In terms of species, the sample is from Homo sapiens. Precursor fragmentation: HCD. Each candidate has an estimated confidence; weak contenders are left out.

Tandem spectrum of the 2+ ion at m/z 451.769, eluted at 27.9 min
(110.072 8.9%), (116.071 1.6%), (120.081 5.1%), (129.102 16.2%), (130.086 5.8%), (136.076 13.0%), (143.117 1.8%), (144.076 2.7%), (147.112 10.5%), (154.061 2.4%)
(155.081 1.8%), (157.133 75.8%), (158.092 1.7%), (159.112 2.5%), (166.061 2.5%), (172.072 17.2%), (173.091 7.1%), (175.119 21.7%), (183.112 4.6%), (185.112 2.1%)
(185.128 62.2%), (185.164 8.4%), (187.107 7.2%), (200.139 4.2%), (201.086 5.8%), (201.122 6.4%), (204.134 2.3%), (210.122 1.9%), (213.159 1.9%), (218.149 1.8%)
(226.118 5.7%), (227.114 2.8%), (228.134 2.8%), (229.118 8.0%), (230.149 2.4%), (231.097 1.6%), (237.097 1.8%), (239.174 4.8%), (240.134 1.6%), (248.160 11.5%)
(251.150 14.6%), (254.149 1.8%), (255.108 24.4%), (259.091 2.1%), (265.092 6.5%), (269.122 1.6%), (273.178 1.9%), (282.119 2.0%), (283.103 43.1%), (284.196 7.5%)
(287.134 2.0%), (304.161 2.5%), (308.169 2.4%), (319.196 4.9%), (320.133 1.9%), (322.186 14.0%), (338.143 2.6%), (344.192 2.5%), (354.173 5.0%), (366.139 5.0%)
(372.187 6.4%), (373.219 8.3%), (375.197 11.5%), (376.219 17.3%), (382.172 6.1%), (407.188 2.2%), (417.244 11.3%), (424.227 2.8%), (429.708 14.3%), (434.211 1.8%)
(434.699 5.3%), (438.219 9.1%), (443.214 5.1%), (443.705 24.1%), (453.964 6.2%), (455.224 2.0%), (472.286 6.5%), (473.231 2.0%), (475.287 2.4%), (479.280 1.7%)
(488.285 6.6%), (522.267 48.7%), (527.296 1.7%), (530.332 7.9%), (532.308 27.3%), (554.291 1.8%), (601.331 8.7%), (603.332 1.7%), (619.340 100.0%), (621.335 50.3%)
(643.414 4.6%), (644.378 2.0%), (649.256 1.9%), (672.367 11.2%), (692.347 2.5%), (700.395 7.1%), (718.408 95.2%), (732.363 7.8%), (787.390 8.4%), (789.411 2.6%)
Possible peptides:
  ALVSGVGATK	secure, 99%
Monoisotopic mass: 901.5233 Da
Matched intensity: 47%
From protein: Endonuclease/exonuclease/phosphatase family domain-containing protein 1 (EEPD1, Q7L9B9)
Position in protein: 81-90
Protein's organism: Homo sapiens
Precursor neutral mass: 901.523 Da
Peak identities:
* 619.340 = y7
* 718.408 = y8
* 157.133 = a2
* 185.128 = b2
* 532.308 = y6
* 376.219 = y4
* 129.102 = y1-18
* 248.160 = y2
* 147.112 = y1
* 601.331 = y7-18
* 185.164 = LV-28 internal
* 284.196 = b3
* 187.107 = VS internal
* 173.091 = AT internal
* 700.395 = y8-18
* 130.086 = y1-17
* 319.196 = y3
* 228.134 = VGA internal
* 159.112 = VS-28 internal
* 230.149 = y2-18
* 475.287 = y5
* 213.159 = LV internal
* 155.081 = AT-18 internal